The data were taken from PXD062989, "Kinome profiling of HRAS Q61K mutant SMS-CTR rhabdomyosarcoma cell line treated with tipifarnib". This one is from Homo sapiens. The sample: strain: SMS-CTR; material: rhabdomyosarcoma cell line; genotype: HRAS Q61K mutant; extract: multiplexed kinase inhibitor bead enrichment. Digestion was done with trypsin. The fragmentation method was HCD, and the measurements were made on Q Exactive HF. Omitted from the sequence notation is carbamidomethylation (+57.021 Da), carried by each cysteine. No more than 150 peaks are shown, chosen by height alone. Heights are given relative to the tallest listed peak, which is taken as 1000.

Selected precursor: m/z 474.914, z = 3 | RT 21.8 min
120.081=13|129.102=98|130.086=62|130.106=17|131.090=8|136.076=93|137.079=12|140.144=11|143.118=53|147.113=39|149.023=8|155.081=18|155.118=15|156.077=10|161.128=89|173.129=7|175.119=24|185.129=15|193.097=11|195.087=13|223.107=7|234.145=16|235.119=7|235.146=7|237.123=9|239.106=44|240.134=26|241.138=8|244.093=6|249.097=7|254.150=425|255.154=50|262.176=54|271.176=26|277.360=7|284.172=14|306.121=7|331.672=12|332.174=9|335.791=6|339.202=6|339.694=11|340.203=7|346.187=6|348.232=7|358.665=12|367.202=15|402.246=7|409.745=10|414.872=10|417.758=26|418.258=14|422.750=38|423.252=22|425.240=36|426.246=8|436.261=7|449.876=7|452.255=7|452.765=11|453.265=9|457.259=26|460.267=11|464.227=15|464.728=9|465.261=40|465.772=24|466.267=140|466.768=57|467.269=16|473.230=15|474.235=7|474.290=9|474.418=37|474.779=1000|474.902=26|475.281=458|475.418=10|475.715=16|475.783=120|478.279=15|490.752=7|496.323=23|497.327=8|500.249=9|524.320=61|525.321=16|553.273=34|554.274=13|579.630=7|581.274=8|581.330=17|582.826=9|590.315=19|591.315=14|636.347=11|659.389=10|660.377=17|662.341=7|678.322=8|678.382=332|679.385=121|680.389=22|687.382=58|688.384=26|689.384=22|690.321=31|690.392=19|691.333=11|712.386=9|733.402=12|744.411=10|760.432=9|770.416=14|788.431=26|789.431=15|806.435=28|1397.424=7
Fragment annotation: 147.113 y1 | 284.172 y2 | 478.279 y4 | 636.347 y6 | 733.402 y7 | 367.202 y7(2+) | 553.273 b5 | 473.230 b9(2+) | 129.102 y1-H2O | 130.086 y1-NH3 | 460.267 y4-H2O | 464.227 b9-H2O(2+) | 130.106 y1-H2O iso1 | 131.090 y1-NH3 iso1 | 464.728 b9-H2O(2+) iso1 | 554.274 b5 iso1
Proposed peptide: SPRPDHPGTPPHK
Estimated confidence: good
Other candidates: nothing close
Modified residues: none | Molecular formula: C62H95N21O18 | Intensity explained: 8% | Cleavages seen: 6 of 12 | Measured neutral mass: 1421.720 Da | Order not shown by the fragments: S1-D5, G8-T9